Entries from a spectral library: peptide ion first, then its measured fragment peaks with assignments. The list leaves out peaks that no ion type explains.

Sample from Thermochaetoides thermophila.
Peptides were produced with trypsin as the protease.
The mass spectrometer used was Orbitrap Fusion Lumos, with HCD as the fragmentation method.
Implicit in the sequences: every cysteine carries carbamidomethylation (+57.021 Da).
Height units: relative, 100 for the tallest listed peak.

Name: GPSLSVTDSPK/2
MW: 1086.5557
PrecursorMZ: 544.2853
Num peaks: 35
185.092 3 PS internal
201.123 3 SL internal
214.119 1 a3
224.103 16 b3-H2O
226.155 3 y2-H2O
242.114 32 b3
244.166 16 y2
270.145 2 SLS-H2O internal
288.156 1 SLS internal
304.114 1 TDS internal
313.187 1 y3-H2O
327.203 13 a4
331.198 15 y3
337.187 10 b4-H2O
355.198 4 b4
414.235 1 a5
424.219 3 b5-H2O
428.214 1 y4-H2O
442.230 2 b5
446.225 5 y4
458.243 18 y9-H2O^2
506.769 2 y10-H2O^2
515.775 11 y10^2
523.288 1 b6-H2O
529.262 2 y5-H2O
535.280 6 precursor-H2O^2
547.272 22 y5
628.331 1 y6-H2O
646.341 24 y6
715.362 6 y7-H2O
733.373 100 y7
828.446 2 y8-H2O
846.456 32 y8
915.478 7 y9-H2O
933.488 62 y9
Probability: 0.99